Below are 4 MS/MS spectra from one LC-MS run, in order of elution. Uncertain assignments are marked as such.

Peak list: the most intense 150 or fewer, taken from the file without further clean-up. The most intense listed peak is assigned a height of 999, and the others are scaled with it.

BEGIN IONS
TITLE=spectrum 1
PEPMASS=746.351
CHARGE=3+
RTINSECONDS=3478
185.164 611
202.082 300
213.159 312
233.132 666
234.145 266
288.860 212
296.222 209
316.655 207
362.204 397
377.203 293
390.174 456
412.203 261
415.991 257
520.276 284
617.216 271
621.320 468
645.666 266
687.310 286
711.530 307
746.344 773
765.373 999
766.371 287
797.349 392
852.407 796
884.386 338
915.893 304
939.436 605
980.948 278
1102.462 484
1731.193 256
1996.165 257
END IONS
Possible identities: unassigned
A peptide near this m/z would explain some peaks: VLPPPPSSSM(+15.99)SSNSSGSTSAQSK, charge 3, m/z 746.02; its peaks: 213.159 (b2) | 234.145 (y2) | 362.204 (y3) | 520.276 (y5) | 621.320 (y6) | 765.373 (y8) | 852.407 (y9) | 939.436 (y10)

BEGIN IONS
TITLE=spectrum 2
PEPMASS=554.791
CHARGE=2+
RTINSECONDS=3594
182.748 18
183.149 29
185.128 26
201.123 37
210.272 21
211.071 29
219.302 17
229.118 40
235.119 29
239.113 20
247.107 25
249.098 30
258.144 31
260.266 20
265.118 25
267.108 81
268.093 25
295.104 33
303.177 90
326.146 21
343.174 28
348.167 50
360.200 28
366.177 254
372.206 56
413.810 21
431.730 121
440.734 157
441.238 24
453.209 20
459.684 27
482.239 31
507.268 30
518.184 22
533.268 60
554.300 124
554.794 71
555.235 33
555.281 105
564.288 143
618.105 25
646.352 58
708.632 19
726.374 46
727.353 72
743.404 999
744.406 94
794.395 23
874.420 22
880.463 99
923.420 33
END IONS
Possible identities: no confident match

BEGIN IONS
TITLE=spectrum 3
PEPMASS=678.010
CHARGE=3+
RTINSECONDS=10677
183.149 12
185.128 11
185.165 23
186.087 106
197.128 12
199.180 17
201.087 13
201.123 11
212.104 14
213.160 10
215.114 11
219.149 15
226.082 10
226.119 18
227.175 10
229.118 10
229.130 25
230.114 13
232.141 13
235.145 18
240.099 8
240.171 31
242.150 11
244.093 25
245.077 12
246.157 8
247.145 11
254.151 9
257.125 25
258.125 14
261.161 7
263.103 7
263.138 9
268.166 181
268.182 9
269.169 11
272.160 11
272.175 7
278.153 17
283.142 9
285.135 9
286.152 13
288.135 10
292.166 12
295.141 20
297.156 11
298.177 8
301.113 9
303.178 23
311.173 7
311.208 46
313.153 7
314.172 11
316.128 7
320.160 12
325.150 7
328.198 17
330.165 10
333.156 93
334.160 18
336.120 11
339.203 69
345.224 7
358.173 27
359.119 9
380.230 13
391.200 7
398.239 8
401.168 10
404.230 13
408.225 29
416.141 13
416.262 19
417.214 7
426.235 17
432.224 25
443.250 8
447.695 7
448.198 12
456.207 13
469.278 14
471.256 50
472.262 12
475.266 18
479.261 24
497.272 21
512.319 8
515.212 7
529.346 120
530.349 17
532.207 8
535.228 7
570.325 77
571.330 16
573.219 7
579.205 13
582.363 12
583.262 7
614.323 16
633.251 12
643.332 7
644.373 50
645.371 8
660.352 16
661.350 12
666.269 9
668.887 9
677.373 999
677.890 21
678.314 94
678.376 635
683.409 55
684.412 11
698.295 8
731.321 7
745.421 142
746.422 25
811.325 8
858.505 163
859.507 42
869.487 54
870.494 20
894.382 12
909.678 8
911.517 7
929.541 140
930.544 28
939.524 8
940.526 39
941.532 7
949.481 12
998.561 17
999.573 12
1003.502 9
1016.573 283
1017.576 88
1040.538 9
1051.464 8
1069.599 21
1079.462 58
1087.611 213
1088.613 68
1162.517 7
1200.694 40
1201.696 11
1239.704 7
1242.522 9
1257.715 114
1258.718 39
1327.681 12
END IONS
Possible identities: no reliable match

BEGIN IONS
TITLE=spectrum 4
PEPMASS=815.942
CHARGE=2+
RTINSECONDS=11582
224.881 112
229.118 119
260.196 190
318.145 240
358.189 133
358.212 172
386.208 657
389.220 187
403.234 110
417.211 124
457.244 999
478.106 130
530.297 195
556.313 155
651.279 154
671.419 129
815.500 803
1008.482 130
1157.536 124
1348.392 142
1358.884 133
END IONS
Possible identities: no confident match

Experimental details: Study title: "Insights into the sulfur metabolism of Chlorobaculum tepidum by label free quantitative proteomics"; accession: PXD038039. Derived from Chlorobaculum tepidum TLS. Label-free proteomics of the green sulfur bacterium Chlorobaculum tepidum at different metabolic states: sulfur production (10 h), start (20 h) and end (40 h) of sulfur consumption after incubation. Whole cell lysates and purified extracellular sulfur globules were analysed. Cleaved with trypsin. Fragment ions were generated by HCD.